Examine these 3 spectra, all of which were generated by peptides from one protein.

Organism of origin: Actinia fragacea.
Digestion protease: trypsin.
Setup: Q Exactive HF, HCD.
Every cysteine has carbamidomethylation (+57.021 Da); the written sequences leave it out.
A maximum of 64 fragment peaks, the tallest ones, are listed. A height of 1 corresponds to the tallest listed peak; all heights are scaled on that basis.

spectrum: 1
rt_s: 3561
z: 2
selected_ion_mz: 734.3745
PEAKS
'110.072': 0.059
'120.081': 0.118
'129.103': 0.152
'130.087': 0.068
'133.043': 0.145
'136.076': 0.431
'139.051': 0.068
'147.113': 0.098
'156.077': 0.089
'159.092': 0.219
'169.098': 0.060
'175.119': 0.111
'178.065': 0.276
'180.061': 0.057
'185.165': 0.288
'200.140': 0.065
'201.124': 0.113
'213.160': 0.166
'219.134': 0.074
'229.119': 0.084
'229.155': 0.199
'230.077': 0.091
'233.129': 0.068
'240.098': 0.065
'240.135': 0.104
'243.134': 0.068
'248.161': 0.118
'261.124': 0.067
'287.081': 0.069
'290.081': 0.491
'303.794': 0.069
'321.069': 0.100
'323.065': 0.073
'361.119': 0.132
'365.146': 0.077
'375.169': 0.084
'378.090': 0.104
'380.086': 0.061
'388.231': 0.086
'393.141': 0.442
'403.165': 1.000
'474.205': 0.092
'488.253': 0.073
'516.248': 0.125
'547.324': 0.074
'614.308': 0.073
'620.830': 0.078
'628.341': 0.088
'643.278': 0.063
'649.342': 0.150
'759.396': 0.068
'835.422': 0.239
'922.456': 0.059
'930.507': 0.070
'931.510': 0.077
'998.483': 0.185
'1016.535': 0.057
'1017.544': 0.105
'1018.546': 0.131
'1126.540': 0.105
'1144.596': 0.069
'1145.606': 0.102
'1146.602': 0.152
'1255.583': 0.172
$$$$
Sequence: LVEQYWNFGGVR
Estimated confidence: confident
Fragment matches:
- 120.08: imm F
- 136.08: imm Y
- 159.09: imm W
- 175.12: y_1
- 185.17: a_2
- 213.16: b_2
- 388.23: y_4
- 649.34: y_6
- 835.42: y_7
- 998.48: y_8
- 1126.54: y_9
- 1255.58: y_10

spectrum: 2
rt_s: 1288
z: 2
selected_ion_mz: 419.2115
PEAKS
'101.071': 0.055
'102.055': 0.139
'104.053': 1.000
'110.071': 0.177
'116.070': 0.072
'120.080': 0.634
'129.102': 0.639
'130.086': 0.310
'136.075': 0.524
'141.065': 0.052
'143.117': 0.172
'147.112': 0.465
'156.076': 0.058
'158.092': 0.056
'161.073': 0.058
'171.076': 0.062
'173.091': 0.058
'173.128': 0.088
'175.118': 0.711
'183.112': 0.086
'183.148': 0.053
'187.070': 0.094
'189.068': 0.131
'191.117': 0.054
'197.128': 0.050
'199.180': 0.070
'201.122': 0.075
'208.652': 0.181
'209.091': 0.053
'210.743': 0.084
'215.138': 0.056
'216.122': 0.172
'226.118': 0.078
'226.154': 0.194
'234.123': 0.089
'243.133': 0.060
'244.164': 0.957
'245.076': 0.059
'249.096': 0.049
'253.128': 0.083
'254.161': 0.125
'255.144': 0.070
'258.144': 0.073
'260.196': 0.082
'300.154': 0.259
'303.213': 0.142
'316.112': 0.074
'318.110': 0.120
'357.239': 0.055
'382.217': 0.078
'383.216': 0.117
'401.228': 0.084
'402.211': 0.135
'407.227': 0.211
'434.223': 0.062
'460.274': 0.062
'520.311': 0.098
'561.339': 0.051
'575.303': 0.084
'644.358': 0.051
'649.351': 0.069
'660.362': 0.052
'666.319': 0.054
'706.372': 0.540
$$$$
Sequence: MGEIYPK
Estimated confidence: confident
Fragment matches:
- 102.06: imm E
- 104.05: imm M
- 129.10: y_1-H2O
- 130.09: y_1-NH3
- 136.08: imm Y
- 147.11: y_1
- 161.07: a_2
- 187.07: internal GE
- 189.07: b_2
- 215.14: internal EI-CO
- 226.15: y_2-H2O
- 243.13: internal EI
- 244.16: y_2
- 300.15: internal GEI
- 318.11: b_3
- 407.23: y_3
- 520.31: y_4
- 649.35: y_5
- 706.37: y_6

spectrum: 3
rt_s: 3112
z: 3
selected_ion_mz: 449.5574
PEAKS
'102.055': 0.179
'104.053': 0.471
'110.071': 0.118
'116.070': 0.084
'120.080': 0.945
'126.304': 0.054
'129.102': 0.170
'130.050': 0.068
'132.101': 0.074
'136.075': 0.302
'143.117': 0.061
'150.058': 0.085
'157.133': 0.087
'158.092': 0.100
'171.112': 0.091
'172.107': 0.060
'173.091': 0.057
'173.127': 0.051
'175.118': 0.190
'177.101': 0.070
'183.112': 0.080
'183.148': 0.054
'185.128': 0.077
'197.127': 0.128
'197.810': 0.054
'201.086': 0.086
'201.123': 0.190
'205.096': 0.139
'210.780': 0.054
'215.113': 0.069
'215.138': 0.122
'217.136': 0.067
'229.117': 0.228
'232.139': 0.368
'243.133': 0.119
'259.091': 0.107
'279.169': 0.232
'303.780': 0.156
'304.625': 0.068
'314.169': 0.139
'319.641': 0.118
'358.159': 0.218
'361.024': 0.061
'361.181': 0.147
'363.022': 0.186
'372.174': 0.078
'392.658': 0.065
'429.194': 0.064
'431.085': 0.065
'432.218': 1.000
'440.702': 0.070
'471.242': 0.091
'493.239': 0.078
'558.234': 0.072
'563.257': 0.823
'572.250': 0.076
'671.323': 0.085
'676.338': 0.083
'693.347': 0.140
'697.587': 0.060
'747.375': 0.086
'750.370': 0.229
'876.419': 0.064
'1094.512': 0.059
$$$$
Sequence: VEEIEALMAEGR
Estimated confidence: confident
Fragment matches:
- 102.06: imm E
- 104.05: imm M
- 157.13: internal AL-CO
- 158.09: y_1-NH3
- 173.09: internal EA-CO
- 175.12: y_1
- 185.13: internal AL
- 201.09: internal EA
- 201.12: a_2
- 215.11: y_2-NH3
- 215.14: internal EI-CO
- 229.12: b_2
- 232.14: y_2
- 243.13: internal EI
- 259.09: internal EE
- 314.17: internal IEA
- 358.16: b_3
- 361.18: y_3
- 372.17: internal EEI
- 432.22: y_4
- 471.24: b_4
- 563.26: y_5
- 671.32: b_6
- 676.34: y_6
- 747.38: y_7
- 876.42: y_8

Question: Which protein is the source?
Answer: Xaa-Pro dipeptidase (LOC116293104, A0A6P8HKP6, Actinia tenebrosa).

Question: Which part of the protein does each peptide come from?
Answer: MGEIYPK (107-113), LVEQYWNFGGVR (438-449), VEEIEALMAEGR (471-482).

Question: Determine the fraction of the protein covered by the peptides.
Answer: The peptides cover 31 of the 495 residues, i.e. 6%.